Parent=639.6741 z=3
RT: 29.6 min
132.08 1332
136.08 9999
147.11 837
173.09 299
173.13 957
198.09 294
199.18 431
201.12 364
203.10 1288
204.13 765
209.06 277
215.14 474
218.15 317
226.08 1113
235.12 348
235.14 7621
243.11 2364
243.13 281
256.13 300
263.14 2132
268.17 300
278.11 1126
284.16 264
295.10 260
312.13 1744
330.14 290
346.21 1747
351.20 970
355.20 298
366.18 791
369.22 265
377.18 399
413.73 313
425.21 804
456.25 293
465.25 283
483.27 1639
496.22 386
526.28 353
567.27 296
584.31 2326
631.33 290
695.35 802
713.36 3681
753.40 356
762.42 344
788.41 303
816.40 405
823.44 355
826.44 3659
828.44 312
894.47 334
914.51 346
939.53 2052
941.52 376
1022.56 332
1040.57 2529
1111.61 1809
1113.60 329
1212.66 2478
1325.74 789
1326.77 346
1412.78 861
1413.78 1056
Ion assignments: 147.11 = y1 +K, 218.15 = y2 +A, 346.21 = y4 +GA, 483.27 = y5 +H, 584.31 = y6 +T, 713.36 = y7 +E, 826.44 = y8 +I, 413.73 = y8++, 939.53 = y9 +L, 1040.57 = y10 +T, 1111.61 = y11 +A, 1212.66 = y12 +T, 1325.74 = y13 +L, 1412.78 = y14 +S, 263.14 = b2 +VY, 377.18 = b3 +N, 201.12 = y2-NH3, 695.35 = y7-H2O, 1022.56 = y10-H2O, 235.14 = a2, 173.09 = int TA, 215.14 = int LT, 243.11 = int NQ, 278.11 = int YN, 312.13 = int NQS-H2O, 330.14 = int NQS, 136.08 = immonium Y, 1413.78 = y14 isotope
Best candidate: VYNQSLTATLIETHGAAK (0.99)
PTMs: none; Chemical formula: C84H137N23O28; Calculated mass: 1916.0003 Da; Matched intensity: 76%; Bonds covered: 15 of 17; Neutral mass: 1916.000 Da

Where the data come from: The digesting enzyme was trypsin. The instrument in this experiment was Q Exactive.